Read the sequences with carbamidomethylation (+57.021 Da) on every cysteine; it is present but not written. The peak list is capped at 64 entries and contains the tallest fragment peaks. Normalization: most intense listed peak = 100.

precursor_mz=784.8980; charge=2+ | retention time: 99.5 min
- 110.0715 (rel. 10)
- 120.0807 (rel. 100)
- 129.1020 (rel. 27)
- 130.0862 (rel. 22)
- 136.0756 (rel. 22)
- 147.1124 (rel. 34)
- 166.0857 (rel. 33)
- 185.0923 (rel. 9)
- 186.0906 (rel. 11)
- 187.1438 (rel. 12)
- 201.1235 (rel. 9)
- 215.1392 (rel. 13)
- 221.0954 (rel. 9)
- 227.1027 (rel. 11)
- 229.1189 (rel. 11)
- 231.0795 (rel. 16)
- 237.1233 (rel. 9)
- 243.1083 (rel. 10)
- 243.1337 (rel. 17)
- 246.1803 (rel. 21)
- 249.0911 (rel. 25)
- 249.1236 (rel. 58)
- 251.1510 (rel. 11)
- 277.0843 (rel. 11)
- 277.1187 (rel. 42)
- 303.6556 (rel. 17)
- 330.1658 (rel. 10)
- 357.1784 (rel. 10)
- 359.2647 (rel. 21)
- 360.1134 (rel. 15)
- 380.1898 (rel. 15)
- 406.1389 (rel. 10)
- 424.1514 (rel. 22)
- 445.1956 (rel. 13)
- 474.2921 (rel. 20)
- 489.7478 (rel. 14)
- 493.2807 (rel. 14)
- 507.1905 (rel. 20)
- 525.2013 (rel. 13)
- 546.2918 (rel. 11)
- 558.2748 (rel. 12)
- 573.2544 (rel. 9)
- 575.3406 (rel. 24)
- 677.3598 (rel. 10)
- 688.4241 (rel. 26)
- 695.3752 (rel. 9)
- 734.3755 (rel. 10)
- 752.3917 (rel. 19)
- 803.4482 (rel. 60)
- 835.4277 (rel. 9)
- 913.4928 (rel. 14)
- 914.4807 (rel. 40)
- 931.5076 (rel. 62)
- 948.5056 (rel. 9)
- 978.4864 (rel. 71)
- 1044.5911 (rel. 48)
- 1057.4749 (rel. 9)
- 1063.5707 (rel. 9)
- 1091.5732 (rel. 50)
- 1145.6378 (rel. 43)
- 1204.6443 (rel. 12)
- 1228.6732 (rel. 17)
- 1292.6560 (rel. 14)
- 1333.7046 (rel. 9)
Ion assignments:
ion	m/z
y1	147.11
y2	246.18
y3	359.26
y4	474.29
y5	575.34
y6	688.42
y7	803.45
y8	931.51
y9	1044.59
y10	1145.64
b2	277.12
b3	424.15
b4	525.20
y1-H2O	129.10
y1-NH3	130.09
y8-H2O	913.49
y8-NH3	914.48
y11-CH4SO	1228.67
b3-H2O	406.14
b4-H2O	507.19
a2	249.12
TL-CO internal	187.14
DL-CO internal	201.12
TL internal	215.14
M[Oxidation]T-CO internal	221.10
DL internal	229.12
M[Oxidation]T-H2O internal	231.08
M[Oxidation]T internal	249.09
EM[Oxidation] internal	277.08
DLT internal	330.17
LQD internal	357.18
immonium F	120.08
Likeliest peptide: FEM[Oxidation]TLQDLTDLVK (prob. 0.99)
Modified residues: oxidation on M3 | Precursor error: +0.7 ppm | Taxon: Streptococcus mutans

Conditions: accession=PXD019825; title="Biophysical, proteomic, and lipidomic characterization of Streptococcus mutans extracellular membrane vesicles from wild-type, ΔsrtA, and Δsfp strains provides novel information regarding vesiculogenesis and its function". This sample is of Streptococcus mutans serotype C origin. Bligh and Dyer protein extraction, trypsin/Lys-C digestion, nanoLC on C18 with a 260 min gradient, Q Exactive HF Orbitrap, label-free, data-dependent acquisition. Sample conditions: material: cytoplasmic membrane; medium: Terleckyj defined medium; genotype: wild type. Digested with trypsin. Recorded on Q Exactive HF.